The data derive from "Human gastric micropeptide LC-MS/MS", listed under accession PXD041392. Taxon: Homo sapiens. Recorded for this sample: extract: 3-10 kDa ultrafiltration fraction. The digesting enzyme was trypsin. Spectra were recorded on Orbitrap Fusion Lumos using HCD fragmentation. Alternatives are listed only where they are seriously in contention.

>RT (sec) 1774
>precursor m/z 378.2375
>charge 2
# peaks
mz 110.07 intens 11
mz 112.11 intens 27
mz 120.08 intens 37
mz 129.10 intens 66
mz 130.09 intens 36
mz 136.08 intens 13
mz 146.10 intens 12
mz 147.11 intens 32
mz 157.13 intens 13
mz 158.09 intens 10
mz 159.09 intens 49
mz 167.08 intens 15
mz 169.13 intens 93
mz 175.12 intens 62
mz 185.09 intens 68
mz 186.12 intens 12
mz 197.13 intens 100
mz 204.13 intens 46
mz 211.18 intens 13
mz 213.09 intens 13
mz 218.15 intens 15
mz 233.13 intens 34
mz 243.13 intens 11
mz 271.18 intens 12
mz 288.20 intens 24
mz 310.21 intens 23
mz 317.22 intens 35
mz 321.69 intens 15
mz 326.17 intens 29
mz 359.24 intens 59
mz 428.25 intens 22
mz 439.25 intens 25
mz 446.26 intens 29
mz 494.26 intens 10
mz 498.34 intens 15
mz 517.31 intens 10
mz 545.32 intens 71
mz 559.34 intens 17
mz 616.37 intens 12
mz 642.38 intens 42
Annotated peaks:
- y1, 147.11
- y2, 204.13
- y3, 317.22
- y4, 446.26
- y5, 559.34
- y6, 616.37
- b2, 197.13
- b3, 310.21
- b4, 439.25
- y1-H2O, 129.10
- y1-NH3, 130.09
- y2-H2O, 186.12
- y4-H2O, 428.25
- a1, 112.11
- a2, 169.13
- int LE, 243.13
Sequences that fit:
  (+26.02)-LGLELGK [0.85]
PTMs: an acetaldehyde adduct on the N-terminus
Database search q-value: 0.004